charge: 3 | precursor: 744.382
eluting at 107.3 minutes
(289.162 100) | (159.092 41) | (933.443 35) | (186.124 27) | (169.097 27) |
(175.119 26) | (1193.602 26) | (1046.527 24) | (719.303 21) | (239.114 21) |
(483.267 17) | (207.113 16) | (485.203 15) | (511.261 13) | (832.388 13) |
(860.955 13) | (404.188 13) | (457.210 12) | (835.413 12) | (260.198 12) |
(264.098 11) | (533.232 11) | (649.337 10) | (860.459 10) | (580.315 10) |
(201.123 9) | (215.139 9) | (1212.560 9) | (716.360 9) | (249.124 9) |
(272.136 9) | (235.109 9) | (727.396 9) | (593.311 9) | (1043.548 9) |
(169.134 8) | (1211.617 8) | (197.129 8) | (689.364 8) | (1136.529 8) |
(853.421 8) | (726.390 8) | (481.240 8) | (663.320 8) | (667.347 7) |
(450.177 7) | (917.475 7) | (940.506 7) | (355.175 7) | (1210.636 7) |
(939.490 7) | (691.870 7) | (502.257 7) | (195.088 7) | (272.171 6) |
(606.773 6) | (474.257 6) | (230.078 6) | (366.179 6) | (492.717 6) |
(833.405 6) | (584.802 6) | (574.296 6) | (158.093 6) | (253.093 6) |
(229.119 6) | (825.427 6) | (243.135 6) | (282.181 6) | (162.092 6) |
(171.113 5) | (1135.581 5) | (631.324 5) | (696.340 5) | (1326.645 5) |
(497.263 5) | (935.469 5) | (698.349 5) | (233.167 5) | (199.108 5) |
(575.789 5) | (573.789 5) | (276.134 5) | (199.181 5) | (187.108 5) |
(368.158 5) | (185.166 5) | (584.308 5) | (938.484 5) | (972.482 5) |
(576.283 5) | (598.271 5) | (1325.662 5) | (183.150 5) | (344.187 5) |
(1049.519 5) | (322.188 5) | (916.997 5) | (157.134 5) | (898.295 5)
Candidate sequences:
1. HTELVSWK(+57.02)FITLWEDNR (confidence 90%)
Formula: C103H151N27O29 | Calculated mass: 2230.1171 Da | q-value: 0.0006 | Residues the ladder does not order: H1-T2
Assignments: 158.093 y1-17 | 159.092 immonium W | 169.097 internal-VS-18 | 175.119 y1 | 187.108 internal-VS | 197.129 internal-IT-18 | 215.139 internal-IT | 230.078 internal-DN | 239.114 b2 | 243.135 internal-EL | 272.136 y2-17 | 289.162 y2 | 368.158 b3 | 404.188 y3 | 481.240 b4 | 511.261 b8-17(2+) | 533.232 y4 | 580.315 b5 | 584.308 b9-18(2+) | 593.311 b9(2+) | 649.337 b6-18 | 667.347 b6 | 719.303 y5 | 825.427 a7 | 832.388 y6 | 835.413 b7-18 | 853.421 b7 | 933.443 y7 | 1046.527 y8 | 1193.602 y9

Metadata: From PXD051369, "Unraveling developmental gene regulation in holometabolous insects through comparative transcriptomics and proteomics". Sample source (organism): Bombyx mori. Sample details: material: whole animal; time: egg, freshly laid (white); stage: egg. Digestion protease: trypsin. Measured on Orbitrap Exploris 480 (HCD).